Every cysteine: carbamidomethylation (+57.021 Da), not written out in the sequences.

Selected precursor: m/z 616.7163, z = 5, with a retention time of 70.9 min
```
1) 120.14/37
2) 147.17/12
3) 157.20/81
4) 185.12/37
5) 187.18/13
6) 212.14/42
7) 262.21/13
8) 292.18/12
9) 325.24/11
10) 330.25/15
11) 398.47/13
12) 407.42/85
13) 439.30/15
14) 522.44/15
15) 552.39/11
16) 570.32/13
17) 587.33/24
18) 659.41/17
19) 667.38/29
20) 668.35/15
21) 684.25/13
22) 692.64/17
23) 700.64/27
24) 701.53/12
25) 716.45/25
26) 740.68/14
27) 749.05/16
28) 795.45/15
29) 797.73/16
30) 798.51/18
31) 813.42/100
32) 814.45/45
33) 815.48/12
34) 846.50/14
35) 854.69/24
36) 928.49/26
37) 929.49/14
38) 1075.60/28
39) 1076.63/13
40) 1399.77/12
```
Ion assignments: immonium F at 120.14; y1 at 147.17; a2 at 157.20; b2 at 185.12; y2 at 262.21; y5(2+) at 330.25; y7(2+) at 407.42; y4 at 522.44; y5 at 659.41; y12(2+) at 700.64; y6 at 716.45; y7-H2O at 795.45; y7 at 813.42; y7 iso1 at 814.45; y8 at 928.49; y8 iso1 at 929.49; y9 at 1075.60; y12 at 1399.77
Best hit: ALLTSVLHDDKEFPNPNIFDPGHFLDK (high)
Modifications: none
Monoisotopic mass: 3078.5451 Da
Share of listed intensity explained: 62%
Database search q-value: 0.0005
Protein's organism: Homo sapiens
Measured neutral mass: 3078.545 Da
Cleavage: one end was not made by the enzyme
Residues whose order the peaks leave open: A1-L2, L3-N15, P16-I18, F24-L25

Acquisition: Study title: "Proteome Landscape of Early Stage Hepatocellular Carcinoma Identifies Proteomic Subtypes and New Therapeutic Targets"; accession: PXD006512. Organism: Homo sapiens. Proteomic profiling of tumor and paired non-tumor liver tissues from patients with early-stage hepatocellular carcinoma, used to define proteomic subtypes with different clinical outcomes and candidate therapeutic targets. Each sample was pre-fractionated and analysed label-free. Protease for the digest: trypsin. Instrument used: Orbitrap Fusion. Fragmentation used: HCD. Fragment m/z values are accurate only to about 0.5.